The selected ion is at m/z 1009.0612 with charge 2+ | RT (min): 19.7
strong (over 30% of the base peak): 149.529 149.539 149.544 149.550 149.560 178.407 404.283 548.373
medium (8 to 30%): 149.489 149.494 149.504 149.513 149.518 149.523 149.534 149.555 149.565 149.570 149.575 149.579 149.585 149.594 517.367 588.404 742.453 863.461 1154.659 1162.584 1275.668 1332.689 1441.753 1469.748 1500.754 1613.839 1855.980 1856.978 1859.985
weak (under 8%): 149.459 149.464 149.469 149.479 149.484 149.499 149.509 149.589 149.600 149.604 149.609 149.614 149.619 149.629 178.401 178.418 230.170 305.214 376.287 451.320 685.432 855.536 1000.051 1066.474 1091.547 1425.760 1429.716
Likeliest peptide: (tmtpro)-VIAC(cam)DGGGGALGHPK(tmtpro)
Est. probability: 99%
Mods: a TMTpro tag on the N-terminus, carbamidomethylation on C4 and a TMTpro tag on K15; Molecular formula: C75[13C]14H147N21[15N]4O25S; Backbone bonds with an ion: 10 of 14; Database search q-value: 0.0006; Stretches of unproven order: C4-D5
Peak labels: 451.32 y(1); 548.37 y(2); 685.43 y(3); 742.45 y(4); 855.54 y(5); 1154.66 y(10); 1429.72 y(12); 1500.75 y(13); 1613.84 y(14); 404.28 b(1); 517.37 b(2); 588.40 b(3); 863.46 b(5); 1091.55 b(9); 1162.58 b(10); 1275.67 b(11); 1332.69 b(12); 1469.75 b(13); 376.29 a(1); 1441.75 a(13); 1000.05 parent-H2O++; 305.21 cleaved tag

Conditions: The biological source of the sample is Homo sapiens. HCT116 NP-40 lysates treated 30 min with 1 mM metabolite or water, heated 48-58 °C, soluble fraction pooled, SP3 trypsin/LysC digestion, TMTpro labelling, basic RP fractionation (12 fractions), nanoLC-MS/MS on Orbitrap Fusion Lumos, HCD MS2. Conditions of this sample: strain: HCT116; material: cell lysate; extract: soluble fraction after 48-58 °C heat gradient; multiplexed treatments: water control, O-acetyl-ADP-ribose, ADP-ribose, nicotinamide, NAD, AMP (1 mM each). Proteolysis: trypsin. Run on Orbitrap Fusion Lumos, fragmented with HCD.